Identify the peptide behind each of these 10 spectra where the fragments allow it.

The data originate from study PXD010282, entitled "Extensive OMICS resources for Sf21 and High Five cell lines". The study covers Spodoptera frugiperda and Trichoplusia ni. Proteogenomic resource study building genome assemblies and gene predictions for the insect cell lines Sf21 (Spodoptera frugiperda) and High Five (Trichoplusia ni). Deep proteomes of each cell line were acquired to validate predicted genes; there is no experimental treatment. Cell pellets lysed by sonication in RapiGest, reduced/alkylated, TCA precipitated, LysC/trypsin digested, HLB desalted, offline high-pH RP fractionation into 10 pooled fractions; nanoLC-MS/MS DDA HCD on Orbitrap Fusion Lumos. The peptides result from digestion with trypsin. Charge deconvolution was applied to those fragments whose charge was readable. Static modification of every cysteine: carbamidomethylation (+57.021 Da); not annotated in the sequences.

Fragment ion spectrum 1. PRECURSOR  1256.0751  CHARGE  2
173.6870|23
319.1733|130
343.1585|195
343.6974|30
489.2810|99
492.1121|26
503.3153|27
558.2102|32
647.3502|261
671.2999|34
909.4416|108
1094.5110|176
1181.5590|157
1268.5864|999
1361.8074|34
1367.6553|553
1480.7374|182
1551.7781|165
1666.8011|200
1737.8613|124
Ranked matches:
1) INDMN[+0.9840]GQADALVSSGQFDSAGIGSR (strong)
Calculated mass: 2510.1343 Da | Precursor mass error: +0.5 ppm | Protein: Spectrin alpha chain isoform X1 (LOC113494614, A0A7E5VKL6) | Protein positions: 1686-1710 | Order not fixed by the main ion series: I1-D3, M4-Q7, G15-Q16, F17-D18, S19-A20, G21-I22, G23-R25
Assignments: 1268.5864 (y13+) | 1367.6553 (y14+) | 647.3502 (y7+) | 1666.8011 (y17+) | 343.1585 (b3+) | 1480.7374 (y15+) | 1094.5110 (y11+) | 1551.7781 (y16+) | 1181.5590 (y12+) | 319.1733 (y3+) | 1737.8613 (y18+) | 909.4416 (y9+) | 489.2810 (y5+)

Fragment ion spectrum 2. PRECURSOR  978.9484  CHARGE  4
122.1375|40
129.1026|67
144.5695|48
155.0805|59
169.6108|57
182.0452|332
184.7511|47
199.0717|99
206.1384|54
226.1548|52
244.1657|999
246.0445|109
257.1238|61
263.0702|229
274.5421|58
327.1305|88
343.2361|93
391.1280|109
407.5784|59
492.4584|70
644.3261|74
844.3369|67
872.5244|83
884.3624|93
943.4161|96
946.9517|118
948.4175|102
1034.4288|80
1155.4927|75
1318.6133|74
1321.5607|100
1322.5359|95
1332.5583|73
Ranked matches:
1) DM[+15.9949]QQGGGPRPPPYDDNYAGHDQGN[+0.9840]GLATNSTEVLVPK (weak)
2) DM[+15.9949]QQGGGPRPPPYDDNYAGHDQGNGLATN[+0.9840]STEVLVPK (very weak)
3) DM[+15.9949]QQGGGPRPPPYDDN[+0.9840]YAGHDQGNGLATNSTEVLVPK (very weak)
Assignments, taking the likeliest candidate: 244.1657 (y2+) | 263.0702 (b2+) | 391.1280 (b3+) | 199.0717 (b2-CH4SO+) | 943.4161 (b9+) | 343.2361 (y3+) | 327.1305 (b3-CH4SO+) | 872.5244 (y8+) | 129.1026 (y1-H2O+) | 257.1238 (internal QQ) | 155.0805 (internal GP) | 226.1548 (y2-H2O+)

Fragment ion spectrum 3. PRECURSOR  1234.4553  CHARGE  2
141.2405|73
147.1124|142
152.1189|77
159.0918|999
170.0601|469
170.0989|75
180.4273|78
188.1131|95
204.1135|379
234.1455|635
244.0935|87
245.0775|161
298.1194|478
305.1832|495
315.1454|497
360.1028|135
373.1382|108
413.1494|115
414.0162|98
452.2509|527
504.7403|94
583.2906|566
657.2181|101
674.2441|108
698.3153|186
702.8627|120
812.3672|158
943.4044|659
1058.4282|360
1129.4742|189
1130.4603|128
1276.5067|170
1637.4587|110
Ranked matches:
1) WQDEDESGDEM[+15.9949]ADMNDMFASK with an M+1 precursor (very strong)
Calculated mass: 2465.8934 Da | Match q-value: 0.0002 | Protein: Uncharacterized protein CG16817-like (LOC113492686, A0A7E5VCR1) | Protein positions: 112-132 | Order not fixed by the main ion series: W1-Q2, D3-D5, E6-E10
Assignments: 159.0918 (W immonium) | 943.4044 (y8+) | 234.1455 (y2+) | 583.2906 (y5+) | 452.2509 (y4+) | 315.1454 (b2+) | 305.1832 (y3+) | 298.1194 (b2-NH3+) | 1058.4282 (y9+) | 1129.4742 (y10+) | 698.3153 (y6+) | 1276.5067 (y11+) | 245.0775 (internal DE) | 812.3672 (y7+) | 147.1124 (y1+) | 360.1028 (internal DED) | 413.1494 (b3-NH3+) | 674.2441 (b5+) | 373.1382 (internal QDE) | 657.2181 (b5-NH3+) | 244.0935 (internal QD)

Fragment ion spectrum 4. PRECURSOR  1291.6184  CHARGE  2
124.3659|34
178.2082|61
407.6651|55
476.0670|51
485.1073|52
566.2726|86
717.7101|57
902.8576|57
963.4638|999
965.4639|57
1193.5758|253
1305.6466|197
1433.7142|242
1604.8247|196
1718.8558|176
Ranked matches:
1) M[+15.9949]LDFNNIN[+0.9840]GLQLTQPATQGGYGGR (weak)
Assignments: 963.4638 (y10+) | 1433.7142 (y14+) | 1305.6466 (y13+) | 1718.8558 (y17+) | 566.2726 (y6+)

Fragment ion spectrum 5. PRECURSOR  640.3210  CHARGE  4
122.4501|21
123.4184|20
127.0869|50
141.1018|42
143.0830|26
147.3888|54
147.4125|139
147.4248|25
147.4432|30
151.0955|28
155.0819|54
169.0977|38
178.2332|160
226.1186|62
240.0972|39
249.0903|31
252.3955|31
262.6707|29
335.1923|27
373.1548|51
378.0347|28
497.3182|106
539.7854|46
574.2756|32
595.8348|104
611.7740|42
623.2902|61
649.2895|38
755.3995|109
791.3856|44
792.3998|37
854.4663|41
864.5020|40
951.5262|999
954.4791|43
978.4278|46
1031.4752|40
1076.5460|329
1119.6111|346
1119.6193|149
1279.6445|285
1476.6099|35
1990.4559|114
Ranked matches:
1) GPW[+31.9898]NKPQADAEAAAPAPVEEPKPR (very weak)
Assignments: 951.5262 (y8+) | 1119.6193 (y10+) | 755.3995 (y6+) | 497.3182 (y4+) | 595.8348 (y11++) | 226.1186 (internal PQ) | 155.0819 (b2+) | 373.1548 (b3+) | 127.0869 (a2+) | 141.1018 (internal AP-CO) | 854.4663 (y7+) | 1031.4752 (b20++) | 169.0977 (internal AP) | 649.2895 (b12++) | 143.0830 (internal AA)

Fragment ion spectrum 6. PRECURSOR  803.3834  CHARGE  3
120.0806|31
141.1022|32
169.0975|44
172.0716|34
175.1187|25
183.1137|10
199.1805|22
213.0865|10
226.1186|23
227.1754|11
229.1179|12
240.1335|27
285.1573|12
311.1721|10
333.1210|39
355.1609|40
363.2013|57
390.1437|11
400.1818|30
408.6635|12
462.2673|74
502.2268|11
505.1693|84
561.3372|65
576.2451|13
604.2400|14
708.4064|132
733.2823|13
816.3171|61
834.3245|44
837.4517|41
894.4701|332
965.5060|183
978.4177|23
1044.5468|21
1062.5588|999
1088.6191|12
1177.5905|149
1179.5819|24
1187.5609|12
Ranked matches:
1) NW[+31.9898]GDVETLGNLDPAGEFVVSTR (strong)
Calculated mass: 2407.1292 Da | Precursor mass error: -0.3 ppm | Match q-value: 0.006 | Order not fixed by the main ion series: N1-W2, L8-L11, S20-T21
Assignments: 1062.5588 (y10+) | 894.4701 (y8+) | 965.5060 (y9+) | 1177.5905 (y11+) | 708.4064 (y6+) | 505.1693 (b4+) | 462.2673 (y4+) | 561.3372 (y5+) | 816.3171 (b7-H2O+) | 363.2013 (y3+) | 834.3245 (b7+) | 169.0975 (internal PA) | 837.4517 (y7+) | 355.1609 (internal PAGE) | 333.1210 (b2+) | 172.0716 (internal GN) | 141.1022 (internal PA-CO) | 120.0806 (F immonium) | 400.1818 (internal GNLD) | 175.1187 (y1+) | 226.1186 (internal PAG) | 1044.5468 (y10-H2O+) | 604.2400 (b5+) | 733.2823 (b6+) | 576.2451 (a5+) | 285.1573 (internal LGN) | 229.1179 (internal VE) | 390.1437 (b3+) | 213.0865 (internal DP)

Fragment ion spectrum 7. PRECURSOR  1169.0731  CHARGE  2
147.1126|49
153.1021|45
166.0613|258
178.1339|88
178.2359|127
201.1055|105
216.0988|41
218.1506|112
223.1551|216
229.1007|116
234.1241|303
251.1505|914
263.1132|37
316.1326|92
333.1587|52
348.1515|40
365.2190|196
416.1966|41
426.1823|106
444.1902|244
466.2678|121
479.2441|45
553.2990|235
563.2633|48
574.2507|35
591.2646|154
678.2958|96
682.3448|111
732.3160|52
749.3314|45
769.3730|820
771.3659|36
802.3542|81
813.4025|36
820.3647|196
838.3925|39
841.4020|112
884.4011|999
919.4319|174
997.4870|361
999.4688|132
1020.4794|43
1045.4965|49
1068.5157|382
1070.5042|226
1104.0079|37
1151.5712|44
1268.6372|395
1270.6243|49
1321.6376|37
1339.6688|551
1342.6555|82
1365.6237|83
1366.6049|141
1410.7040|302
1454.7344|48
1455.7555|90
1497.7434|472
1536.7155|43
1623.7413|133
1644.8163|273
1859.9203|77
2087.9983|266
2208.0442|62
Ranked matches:
1) LHPMSQFSAAVTALNSESTFAK (strong)
Calculated mass: 2336.1471 Da | Precursor mass error: -6.6 ppm | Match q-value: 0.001 | Protein: Citrate synthase (LOC113496076, A0A7E5VS57) | Protein positions: 164-185 | Order not fixed by the main ion series: L1-H2, P3-M4, S5-F7, S8-A9, V11-T12, A13-L14
Assignments: 251.1505 (b2+) | 769.3730 (y7+) | 444.1902 (internal PMSQ) | 553.2990 (y5+) | 1070.5042 (b10+) | 223.1551 (a2+) | 365.2190 (y3+) | 999.4688 (b9+) | 466.2678 (y4+) | 218.1506 (y2+) | 841.4020 (b7+) | 682.3448 (y6+) | 678.2958 (internal PMSQFS) | 316.1326 (internal PMS) | 1270.6243 (b12+) | 147.1126 (y1+) | 1454.7344 (b14+) | 479.2441 (b4+) | 1151.5712 (b11-H2O+) | 813.4025 (a7+)

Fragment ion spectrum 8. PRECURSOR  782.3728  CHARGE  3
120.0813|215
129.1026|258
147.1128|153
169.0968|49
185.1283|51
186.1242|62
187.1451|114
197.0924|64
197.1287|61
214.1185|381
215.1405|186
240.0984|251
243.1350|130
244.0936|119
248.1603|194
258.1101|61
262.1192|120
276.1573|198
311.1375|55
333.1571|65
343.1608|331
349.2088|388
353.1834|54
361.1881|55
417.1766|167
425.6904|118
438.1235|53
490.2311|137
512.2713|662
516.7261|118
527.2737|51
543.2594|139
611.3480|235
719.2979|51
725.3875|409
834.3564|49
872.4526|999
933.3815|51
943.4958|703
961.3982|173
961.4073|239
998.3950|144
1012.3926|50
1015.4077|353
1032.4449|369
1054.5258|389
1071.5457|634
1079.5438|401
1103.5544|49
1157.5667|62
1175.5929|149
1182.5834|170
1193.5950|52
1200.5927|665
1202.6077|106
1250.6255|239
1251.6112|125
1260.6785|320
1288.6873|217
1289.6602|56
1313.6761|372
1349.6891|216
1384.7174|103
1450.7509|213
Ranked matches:
1) VNEFNN[+0.9840]NQALEQAFNVYTTK (weak)
2) VNEFN[+0.9840]NNQALEQAFNVYTTK (weak)
3) VNEFNNN[+0.9840]QALEQAFNVYTTK (very weak)
The peaks do not settle the modification site.
Protein: Atlastin-like isoform X1 (LOC113501762, A0A7E5WDP5) | Protein positions: 665-684
Assignments, taking the likeliest candidate: 872.4526 (y7+) | 943.4958 (y8+) | 1200.5927 (y10+) | 512.2713 (y4+) | 1071.5457 (y9+) | 725.3875 (y6+) | 1054.5258 (y9-NH3+) | 349.2088 (y3+) | 214.1185 (b2+) | 1313.6761 (y11+) | 1032.4449 (b9+) | 1015.4077 (b9-NH3+) | 343.1608 (b3+) | 129.1026 (y1-H2O+) | 240.0984 (internal EQ-H2O) | 611.3480 (y5+) | 120.0813 (F immonium) | 248.1603 (y2+) | 215.1405 (internal LE-CO) | 961.3982 (b8+) | 1182.5834 (y10-H2O+) | 147.1128 (y1+) | 490.2311 (b4+) | 243.1350 (internal LE) | 262.1192 (internal FN) | 244.0936 (internal NE) | 1384.7174 (y12+) | 333.1571 (internal AFN) | 197.0924 (b2-NH3+) | 186.1242 (a2+) | 258.1101 (internal EQ) | 361.1881 (internal FNV) | 719.2979 (b6+) | 527.2737 (y9-H2O++) | 185.1283 (internal AL)

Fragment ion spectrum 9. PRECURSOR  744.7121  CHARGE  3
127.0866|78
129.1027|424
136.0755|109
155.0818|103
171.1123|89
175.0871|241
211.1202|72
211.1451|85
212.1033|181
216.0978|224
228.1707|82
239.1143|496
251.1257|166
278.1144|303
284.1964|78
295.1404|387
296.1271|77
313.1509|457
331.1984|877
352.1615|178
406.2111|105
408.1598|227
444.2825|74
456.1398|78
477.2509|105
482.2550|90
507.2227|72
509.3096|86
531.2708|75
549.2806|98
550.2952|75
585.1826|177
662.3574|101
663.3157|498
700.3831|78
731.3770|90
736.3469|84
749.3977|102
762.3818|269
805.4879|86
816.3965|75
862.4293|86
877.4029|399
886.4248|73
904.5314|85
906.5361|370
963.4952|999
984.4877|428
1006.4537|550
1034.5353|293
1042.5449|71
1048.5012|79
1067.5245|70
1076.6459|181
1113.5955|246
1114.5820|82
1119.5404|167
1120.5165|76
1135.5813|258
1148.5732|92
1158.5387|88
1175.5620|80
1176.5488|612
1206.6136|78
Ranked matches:
1) VKPLVDSTW[+15.9949]ALEDVGEAMQK (moderate)
2) VKP[+15.9949]LVDSTWALEDVGEAMQK (very weak)
The peaks do not settle the modification site.
Assignments, taking the likeliest candidate: 1006.4537 (y9+) | 663.3157 (y6+) | 129.1027 (y1-H2O+) | 877.4029 (y8+) | 295.1404 (y5-NH3++) | 762.3818 (y7+) | 1113.5955 (b10+) | 1119.5404 (y10+) | 406.2111 (y3+) | 477.2509 (y4+) | 211.1451 (b2-NH3+) | 228.1707 (b2+) | 1042.5449 (b9+)

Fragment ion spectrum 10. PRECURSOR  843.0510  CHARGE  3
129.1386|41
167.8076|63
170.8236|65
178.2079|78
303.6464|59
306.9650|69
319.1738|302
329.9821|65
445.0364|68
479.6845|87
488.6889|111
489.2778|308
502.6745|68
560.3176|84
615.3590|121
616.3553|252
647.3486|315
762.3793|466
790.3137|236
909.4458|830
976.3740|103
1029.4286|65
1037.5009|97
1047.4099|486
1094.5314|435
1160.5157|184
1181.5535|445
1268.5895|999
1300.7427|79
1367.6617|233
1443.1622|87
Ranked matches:
1) INDM[+15.9949]N[+0.9840]GQADALVSSGQFDSAGIGSR (moderate)
2) IN[+0.9840]DM[+15.9949]NGQADALVSSGQFDSAGIGSR (very weak)
The peaks do not settle the modification site.
Protein: Spectrin alpha chain isoform X1 (LOC113494614, A0A7E5VKL6) | Protein positions: 1686-1710
Assignments, taking the likeliest candidate: 1268.5895 (y13+) | 909.4458 (y9+) | 1047.4099 (b10+) | 762.3793 (y8+) | 1181.5535 (y12+) | 1094.5314 (y11+) | 647.3486 (y7+) | 489.2778 (y5+) | 319.1738 (y3+) | 790.3137 (b7+) | 1367.6617 (y14+) | 976.3740 (b9+) | 1037.5009 (y10+) | 560.3176 (y6+)